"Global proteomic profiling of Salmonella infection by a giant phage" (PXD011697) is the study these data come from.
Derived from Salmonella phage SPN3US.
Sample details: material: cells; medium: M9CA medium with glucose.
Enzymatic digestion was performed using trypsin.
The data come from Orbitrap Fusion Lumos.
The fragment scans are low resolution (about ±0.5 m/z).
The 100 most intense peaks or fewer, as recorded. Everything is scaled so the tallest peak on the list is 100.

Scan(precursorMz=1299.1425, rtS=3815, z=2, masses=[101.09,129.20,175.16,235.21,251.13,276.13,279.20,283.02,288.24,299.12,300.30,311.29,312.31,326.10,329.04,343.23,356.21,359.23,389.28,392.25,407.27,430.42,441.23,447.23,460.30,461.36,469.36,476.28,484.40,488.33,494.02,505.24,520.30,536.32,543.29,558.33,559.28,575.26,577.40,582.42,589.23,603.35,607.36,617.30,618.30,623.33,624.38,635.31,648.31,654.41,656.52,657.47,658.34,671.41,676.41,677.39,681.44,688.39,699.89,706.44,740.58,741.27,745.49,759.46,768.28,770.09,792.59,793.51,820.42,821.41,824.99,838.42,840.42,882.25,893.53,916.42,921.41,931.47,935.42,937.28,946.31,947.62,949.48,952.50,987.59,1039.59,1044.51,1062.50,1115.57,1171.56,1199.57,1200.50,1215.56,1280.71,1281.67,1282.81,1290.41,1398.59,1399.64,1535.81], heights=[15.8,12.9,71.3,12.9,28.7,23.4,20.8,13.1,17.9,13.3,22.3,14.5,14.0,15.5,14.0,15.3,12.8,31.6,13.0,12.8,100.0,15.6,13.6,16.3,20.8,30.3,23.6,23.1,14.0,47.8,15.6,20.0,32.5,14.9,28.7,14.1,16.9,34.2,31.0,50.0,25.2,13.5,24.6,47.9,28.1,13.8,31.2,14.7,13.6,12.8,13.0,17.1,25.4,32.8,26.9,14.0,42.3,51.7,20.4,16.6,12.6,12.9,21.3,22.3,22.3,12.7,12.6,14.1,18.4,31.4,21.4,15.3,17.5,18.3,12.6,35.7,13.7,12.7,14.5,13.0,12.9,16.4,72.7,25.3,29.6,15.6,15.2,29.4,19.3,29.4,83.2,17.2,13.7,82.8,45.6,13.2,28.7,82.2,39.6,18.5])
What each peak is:
mz,ion
175.16,y1
251.13,a2
279.20,b2
288.24,y2
359.23,y3
407.27,b3
488.33,y4
520.30,b4
589.23,b5-H2O
607.36,b5
617.30,y5
688.39,b6-H2O
699.89,y13++
706.44,b6
745.49,y6
824.99,y15++
916.42,y8
921.41,a8
931.47,b8-H2O
949.48,b8
987.59,y9
1039.59,y19++
1044.51,b9-H2O
1062.50,b9
1115.57,y10
1171.56,a10
1199.57,b10
1200.50,b10 isotope
1290.41,precursor-H2O++
1398.59,y13
1399.64,y13 isotope
1535.81,y14
Likeliest peptide: MFQLSVQDIHPGEQAGNKEEAIR
Assignment confidence: 99%
Also possible: none close
Modified residues: none; Chemical formula: C111H177N33O37S; Calculated monoisotopic mass: 2596.2704 Da; Matched intensity: 45%; Bonds covered: 17 of 22; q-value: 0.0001